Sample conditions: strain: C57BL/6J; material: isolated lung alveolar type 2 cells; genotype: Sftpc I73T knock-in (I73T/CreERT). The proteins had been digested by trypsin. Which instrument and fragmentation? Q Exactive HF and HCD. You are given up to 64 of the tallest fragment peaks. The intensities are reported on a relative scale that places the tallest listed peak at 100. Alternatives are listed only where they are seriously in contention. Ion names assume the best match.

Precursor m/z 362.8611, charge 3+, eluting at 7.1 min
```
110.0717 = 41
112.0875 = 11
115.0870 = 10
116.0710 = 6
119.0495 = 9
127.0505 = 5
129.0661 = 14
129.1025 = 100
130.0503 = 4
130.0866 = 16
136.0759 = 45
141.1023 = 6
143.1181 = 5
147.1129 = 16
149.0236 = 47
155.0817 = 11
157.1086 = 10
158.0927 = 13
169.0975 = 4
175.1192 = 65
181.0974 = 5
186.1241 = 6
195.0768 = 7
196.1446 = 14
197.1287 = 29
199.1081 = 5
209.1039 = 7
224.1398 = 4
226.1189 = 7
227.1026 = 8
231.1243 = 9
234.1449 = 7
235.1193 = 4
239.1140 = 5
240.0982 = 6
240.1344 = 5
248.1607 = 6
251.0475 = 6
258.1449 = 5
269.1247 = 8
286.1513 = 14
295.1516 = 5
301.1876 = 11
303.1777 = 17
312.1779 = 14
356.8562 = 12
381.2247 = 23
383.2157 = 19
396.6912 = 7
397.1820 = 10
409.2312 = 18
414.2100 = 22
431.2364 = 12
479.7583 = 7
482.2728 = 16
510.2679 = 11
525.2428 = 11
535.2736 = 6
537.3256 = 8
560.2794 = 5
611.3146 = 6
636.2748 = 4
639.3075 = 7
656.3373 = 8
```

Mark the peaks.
{"y1 +R": 175.1192, "y2 +Q": 303.1777, "y3 +Q": 431.2364, "y4 +E": 560.2794, "y7++ +LRE": 479.7583, "b5": 656.3373, "y1-H2O": 157.1086, "y1-NH3": 158.0927, "y2-NH3": 286.1513, "y3-NH3": 414.2100, "b2-H2O": 224.1398, "b3-NH3": 381.2247, "b4-NH3": 510.2679, "b5-NH3": 639.3075, "p-H2O+++": 356.8562, "Imm-R-NH3": 112.0875}

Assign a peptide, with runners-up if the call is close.
QLREEQQR
Conf.: 99%
Next best: none

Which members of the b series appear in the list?
b5.

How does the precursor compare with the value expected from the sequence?
The computed m/z is 362.8599; the error is therefore +3.4 ppm.

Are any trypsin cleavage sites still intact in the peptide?
Missed after R3; count 1.